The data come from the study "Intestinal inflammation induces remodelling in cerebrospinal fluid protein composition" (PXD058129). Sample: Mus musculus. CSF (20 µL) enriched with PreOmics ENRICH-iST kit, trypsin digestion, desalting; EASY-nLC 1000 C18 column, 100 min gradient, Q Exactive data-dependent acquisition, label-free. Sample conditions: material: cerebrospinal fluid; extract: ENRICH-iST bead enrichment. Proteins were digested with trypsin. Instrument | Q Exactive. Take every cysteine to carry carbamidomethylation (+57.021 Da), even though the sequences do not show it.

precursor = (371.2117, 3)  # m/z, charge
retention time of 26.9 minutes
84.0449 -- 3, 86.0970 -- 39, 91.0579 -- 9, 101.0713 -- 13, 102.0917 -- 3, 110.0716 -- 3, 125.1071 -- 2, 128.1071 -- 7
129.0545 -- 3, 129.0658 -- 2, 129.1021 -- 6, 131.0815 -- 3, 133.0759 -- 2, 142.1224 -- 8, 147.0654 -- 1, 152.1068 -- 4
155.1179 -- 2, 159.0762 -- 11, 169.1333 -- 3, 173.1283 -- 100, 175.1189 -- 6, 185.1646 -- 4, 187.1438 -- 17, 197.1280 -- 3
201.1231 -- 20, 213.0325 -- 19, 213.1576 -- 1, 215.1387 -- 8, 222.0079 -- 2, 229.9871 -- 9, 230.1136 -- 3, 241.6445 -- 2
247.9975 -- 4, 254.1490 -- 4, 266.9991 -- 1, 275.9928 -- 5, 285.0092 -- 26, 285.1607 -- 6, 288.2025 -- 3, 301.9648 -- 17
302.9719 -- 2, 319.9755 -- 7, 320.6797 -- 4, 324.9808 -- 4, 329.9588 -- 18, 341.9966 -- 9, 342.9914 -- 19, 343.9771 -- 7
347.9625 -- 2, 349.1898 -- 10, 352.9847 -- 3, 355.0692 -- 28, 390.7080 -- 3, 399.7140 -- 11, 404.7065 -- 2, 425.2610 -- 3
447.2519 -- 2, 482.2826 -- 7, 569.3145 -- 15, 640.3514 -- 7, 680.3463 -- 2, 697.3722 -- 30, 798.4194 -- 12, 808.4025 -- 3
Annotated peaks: 175.12 y1 +R, 288.20 y2 +L, 425.26 y3 +H, 482.28 y4 +G, 241.64 y4^2, 569.31 y5 +S, 285.16 y5^2, 640.35 y6 +A, 320.68 y6^2, 697.37 y7 +G, 349.19 y7^2, 798.42 y8 +T, 399.71 y8^2, 201.12 b2 +TV, 680.35 y7-NH3, 390.71 y8-H2O^2, 447.25 y9-H2O^2, 173.13 a2, 101.07 GA-CO internal, 129.07 GA internal, 131.08 TG-CO internal, 159.08 TG internal, 185.16 VL-CO internal, 187.14 LT-CO internal, 197.13 LT-H2O internal, 213.16 VL internal, 215.14 LT internal, 230.11 TGA internal, 86.10 immonium L/I, 110.07 immonium H
Matches:
  TVLTGASGHLR [0.99]
Error: -1.2 ppm
Intensity explained: 59%
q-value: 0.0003
Protein match: Complement C3 (C3, P01027)
Residues: 75-85